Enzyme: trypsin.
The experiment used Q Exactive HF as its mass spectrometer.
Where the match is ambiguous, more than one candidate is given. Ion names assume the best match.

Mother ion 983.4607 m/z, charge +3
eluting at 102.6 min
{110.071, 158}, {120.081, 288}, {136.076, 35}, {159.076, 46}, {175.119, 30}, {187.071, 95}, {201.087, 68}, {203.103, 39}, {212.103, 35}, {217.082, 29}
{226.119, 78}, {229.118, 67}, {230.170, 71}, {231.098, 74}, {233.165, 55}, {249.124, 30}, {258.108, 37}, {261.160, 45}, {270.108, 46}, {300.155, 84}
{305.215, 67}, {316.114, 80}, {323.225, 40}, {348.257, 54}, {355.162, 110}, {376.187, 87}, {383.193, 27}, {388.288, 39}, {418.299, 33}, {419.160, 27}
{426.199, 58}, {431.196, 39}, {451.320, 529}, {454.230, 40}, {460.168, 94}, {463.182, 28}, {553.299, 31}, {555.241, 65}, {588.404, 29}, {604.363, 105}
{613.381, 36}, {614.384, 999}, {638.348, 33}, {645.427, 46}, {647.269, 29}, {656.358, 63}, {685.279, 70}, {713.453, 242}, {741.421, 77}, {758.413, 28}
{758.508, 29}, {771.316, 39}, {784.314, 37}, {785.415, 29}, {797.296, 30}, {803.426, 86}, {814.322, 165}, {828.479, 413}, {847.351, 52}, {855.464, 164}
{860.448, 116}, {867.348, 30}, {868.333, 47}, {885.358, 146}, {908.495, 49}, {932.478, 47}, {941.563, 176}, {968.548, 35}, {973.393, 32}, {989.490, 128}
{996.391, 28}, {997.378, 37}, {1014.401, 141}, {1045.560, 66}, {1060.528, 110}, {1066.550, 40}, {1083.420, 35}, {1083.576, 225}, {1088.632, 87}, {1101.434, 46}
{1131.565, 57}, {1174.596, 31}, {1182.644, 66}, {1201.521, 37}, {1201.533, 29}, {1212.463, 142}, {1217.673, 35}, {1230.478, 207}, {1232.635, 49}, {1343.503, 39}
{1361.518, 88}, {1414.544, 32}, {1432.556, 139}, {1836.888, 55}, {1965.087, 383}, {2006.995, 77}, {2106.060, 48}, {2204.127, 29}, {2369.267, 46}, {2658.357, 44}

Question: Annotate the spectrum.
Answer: 451.320: y1 +K(+304.21), 614.384: y2 +Y, 713.453: y3 +V, 828.479: y4 +D, 941.563: y5 +L, 1088.632: y6 +F, 1217.673: y7 +E, 231.098: b2 +TE, 460.168: b4 +ND, 685.279: b6 +PQ, 814.322: b7 +E, 885.358: b8 +A, 1014.401: b9 +E, 1101.434: b10 +S, 1230.478: b11 +E, 1361.518: b12 +M, 1432.556: b13 +A, 797.296: b7-NH3, 867.348: b8-H2O, 868.333: b8-NH3, 996.391: b9-H2O, 997.378: b9-NH3, 1083.420: b10-H2O, 1212.463: b11-H2O, 1343.503: b12-H2O, 1414.544: b13-H2O, 203.103: a2, 159.076: int(DA-CO), 187.071: int(DA), 201.087: int(EA), 217.082: int(ES), 226.119: int(PQ), 229.118: int(LD), 233.165: int(FL-CO), 258.108: int(QE), 261.160: int(FL), 300.155: int(ALD), 316.114: int(DAE), 355.162: int(PQE), 376.187: int(FLD), 419.160: int(SEMA), 426.199: int(PQEA), 431.196: int(MALD), 463.182: int(DAEF), 555.241: int(PQEAE), 120.081: imm. F, 136.076: imm. Y, 305.215: cleaved tag

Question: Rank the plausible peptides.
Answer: TENDPQEAESEMALDAEFLDVYK(+304.21)
Estimated confidence: 99%

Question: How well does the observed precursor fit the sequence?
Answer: m/z (calc) = 983.4608; error = -0.1 ppm.